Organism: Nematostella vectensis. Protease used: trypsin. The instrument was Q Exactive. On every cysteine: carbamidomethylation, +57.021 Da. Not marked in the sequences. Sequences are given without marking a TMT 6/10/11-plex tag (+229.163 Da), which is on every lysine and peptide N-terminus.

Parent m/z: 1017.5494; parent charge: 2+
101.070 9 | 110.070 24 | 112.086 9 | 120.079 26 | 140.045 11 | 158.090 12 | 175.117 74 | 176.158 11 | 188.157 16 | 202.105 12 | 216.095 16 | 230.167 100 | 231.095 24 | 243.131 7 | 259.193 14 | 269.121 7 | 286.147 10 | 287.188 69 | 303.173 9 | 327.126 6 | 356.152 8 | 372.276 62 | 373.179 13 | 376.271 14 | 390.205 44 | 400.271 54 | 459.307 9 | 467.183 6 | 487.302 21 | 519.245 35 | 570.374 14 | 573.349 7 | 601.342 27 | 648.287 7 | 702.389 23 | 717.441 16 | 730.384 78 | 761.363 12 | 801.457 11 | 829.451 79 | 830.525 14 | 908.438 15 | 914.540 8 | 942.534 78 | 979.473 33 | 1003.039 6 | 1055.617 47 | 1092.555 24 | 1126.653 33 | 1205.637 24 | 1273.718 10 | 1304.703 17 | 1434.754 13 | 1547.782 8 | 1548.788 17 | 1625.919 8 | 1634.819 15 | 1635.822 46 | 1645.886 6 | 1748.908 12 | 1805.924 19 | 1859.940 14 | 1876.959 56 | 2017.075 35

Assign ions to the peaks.
101.070 → Q immonium
112.086 → R-17 immonium
120.079 → F immonium
158.090 → y1-17
175.117 → y1
216.095 → int(SQ)
230.167 → whole tag
243.131 → int(LE)
259.193 → a1
286.147 → y2-17
287.188 → b1
303.173 → y2
372.276 → a2
373.179 → y3-17
390.205 → y3
400.271 → b2
459.307 → a3
487.302 → b3
519.245 → y4
573.349 → a4
601.342 → b4
648.287 → y5
702.389 → a5
730.384 → b5
761.363 → y6
801.457 → a6
829.451 → b6
908.438 → y7
914.540 → a7
942.534 → b7
979.473 → y8
1055.617 → b8
1092.555 → y9
1126.653 → b9
1205.637 → y10
1273.718 → b10
1304.703 → y11
1547.782 → y13
1634.819 → y14

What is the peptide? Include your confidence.
1) GISNEVLIAFLEESQR | 99%

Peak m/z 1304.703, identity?
The ion observed at m/z 1304.703 is y11. It represents the last 11 residues (VLIAFLEESQR), charge 1+.